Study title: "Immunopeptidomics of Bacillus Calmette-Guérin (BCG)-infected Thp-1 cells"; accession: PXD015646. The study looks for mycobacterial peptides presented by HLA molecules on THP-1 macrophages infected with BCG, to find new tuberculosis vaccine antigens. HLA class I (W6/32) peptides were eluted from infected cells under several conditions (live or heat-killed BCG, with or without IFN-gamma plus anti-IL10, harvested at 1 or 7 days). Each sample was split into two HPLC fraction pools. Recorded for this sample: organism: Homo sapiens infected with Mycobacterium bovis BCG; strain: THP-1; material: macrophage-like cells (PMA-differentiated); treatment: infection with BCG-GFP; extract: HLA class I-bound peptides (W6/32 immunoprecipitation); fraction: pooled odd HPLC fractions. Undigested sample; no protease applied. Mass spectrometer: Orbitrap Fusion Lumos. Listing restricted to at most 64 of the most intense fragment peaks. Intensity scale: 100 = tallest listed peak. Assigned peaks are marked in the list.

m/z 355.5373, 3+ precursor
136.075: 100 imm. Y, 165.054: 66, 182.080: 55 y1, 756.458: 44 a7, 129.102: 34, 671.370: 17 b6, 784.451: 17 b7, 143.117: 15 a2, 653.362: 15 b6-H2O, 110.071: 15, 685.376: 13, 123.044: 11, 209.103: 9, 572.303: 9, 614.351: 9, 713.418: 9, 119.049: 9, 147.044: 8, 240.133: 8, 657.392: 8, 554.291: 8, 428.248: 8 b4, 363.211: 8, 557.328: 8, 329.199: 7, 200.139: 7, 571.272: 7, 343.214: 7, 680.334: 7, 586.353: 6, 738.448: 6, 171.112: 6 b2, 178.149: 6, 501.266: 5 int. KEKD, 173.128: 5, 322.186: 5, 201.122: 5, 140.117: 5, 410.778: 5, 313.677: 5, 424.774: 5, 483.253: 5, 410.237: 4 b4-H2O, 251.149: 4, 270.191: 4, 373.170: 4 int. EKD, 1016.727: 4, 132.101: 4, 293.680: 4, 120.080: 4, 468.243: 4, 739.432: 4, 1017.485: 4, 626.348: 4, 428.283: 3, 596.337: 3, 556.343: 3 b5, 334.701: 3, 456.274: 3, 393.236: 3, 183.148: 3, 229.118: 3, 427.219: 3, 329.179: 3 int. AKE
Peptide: VAKEKDIVY
Est. probability: 0.99
Lower-ranked matches: none
Modifications: none | Molecular formula: C49H81N11O15 | Mass error: -1.2 ppm | Bond coverage: 6 of 8 | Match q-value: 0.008 | Residues the ladder does not order: V1-A2, K3-E4